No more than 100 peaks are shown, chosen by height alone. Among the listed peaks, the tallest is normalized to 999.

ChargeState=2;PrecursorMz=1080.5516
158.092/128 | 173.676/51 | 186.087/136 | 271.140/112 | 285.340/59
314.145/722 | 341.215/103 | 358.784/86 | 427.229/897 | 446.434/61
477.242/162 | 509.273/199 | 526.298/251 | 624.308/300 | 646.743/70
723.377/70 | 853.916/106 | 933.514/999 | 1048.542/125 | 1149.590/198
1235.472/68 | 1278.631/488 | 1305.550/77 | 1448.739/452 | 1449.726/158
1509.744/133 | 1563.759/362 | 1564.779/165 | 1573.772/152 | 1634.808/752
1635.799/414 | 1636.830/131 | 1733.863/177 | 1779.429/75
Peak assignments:
ion	m/z
y4	477.242
y5 +F	624.308
y6 +V	723.377
y8 +PI	933.514
y9 +D	1048.542
y10 +T	1149.590
y11 +E	1278.631
y13 +GL	1448.739
y14 +D	1563.759
y15 +A	1634.808
y16 +V	1733.863
b2 +[Carbamidomethyl]-GA	186.087
b3 +Q	314.145
b4 +L	427.229
b5 +V	526.298
b5-NH3	509.273
a2	158.092
y15 iso1	1635.799
Matches: {"[Carbamidomethyl]-GAQLVADGLETDPIVFTSNR": "65%"}
Neutral mass: 2159.089 Da

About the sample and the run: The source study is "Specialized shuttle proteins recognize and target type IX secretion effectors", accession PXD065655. Derived from Flavobacterium johnsoniae. Experimental condition: strain: CJ1827 (streptomycin-resistant derivative of ATCC 17061); material: cell lysate; medium: Casitone Yeast Extract (CYE); extract: anti-GFP co-immunoprecipitation after DSSO cross-linking. Proteins were digested with trypsin. Tandem mass spectra were obtained on Q Exactive Plus. Note that fragments of known charge are reported as if singly charged.